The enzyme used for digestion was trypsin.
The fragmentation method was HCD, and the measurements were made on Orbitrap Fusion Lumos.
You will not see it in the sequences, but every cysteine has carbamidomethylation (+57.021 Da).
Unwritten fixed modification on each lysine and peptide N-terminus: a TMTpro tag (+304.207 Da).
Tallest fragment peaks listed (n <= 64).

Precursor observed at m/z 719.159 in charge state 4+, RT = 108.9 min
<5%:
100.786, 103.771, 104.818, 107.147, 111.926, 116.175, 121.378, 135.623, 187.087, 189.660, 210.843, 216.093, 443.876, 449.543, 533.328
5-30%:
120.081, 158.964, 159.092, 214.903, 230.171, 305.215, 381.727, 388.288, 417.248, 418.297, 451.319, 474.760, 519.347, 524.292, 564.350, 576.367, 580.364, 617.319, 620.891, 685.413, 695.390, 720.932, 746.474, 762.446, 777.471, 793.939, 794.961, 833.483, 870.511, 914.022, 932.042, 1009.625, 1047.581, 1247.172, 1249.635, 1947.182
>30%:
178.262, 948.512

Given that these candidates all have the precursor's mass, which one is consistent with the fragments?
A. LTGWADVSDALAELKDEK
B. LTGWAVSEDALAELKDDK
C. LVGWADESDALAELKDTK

Option A, LTGWADVSDALAELKDEK.

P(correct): 99%
Fragment annotation: 451.32 -> y1; 580.36 -> y2; 695.39 -> y3; 564.35 -> y4²⁺; 620.89 -> y5²⁺; 685.41 -> y6²⁺; 720.93 -> y7²⁺; 777.47 -> y8²⁺; 870.51 -> y10²⁺; 914.02 -> y11²⁺; 418.30 -> b1; 519.35 -> b2; 576.37 -> b3; 762.45 -> b4; 833.48 -> b5; 948.51 -> b6; 1047.58 -> b7; 1249.64 -> b9; 746.47 -> int AELK; 159.09 -> Imm-W; 305.22 -> whole tag